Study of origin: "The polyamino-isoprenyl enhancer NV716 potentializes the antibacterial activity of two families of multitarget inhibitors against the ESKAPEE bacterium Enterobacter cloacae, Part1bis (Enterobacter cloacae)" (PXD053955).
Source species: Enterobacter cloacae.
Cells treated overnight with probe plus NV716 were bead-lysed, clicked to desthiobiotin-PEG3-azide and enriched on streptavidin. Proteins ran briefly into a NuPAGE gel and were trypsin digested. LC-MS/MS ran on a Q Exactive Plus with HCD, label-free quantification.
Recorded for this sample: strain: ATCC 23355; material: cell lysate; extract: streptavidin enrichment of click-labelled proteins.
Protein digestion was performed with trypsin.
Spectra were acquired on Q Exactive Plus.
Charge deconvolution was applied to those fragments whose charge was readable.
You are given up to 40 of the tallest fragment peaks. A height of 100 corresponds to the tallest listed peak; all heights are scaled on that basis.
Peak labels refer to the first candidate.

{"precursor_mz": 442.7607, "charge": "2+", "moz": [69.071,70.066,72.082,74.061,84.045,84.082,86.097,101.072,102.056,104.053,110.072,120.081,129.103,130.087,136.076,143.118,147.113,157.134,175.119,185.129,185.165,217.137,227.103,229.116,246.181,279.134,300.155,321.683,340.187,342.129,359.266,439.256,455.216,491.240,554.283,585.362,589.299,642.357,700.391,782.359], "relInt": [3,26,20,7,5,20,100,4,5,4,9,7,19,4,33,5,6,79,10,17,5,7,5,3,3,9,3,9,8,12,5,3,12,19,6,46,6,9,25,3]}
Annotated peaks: y1 (147.11) | y2 (246.18) | y3 (359.27) | y5 (585.36) | y6 (700.39) | b2 (185.13) | b3 (300.16) | y1-18 (129.10) | y1-17 (130.09) | a2 (157.13) | int PE (227.10) | int ID (229.12) | int PEL (340.19) | int DPE (342.13) | int PELV (439.26) | int IDPE (455.22) | Imm-P (70.07) | Imm-V (72.08) | Imm-E-18 (84.05) | Imm-K-17 (84.08) | Imm-L/I (86.10) | Imm-E (102.06)
Candidate sequences:
* AIDPELVK, probability 0.90
Modifications: none; Elemental formula: C40H69N9O13; Calculated monoisotopic mass: 883.5015 Da; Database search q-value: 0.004; Precursor neutral mass: 883.507 Da; Stretches of unproven order: A1-I2, P4-E5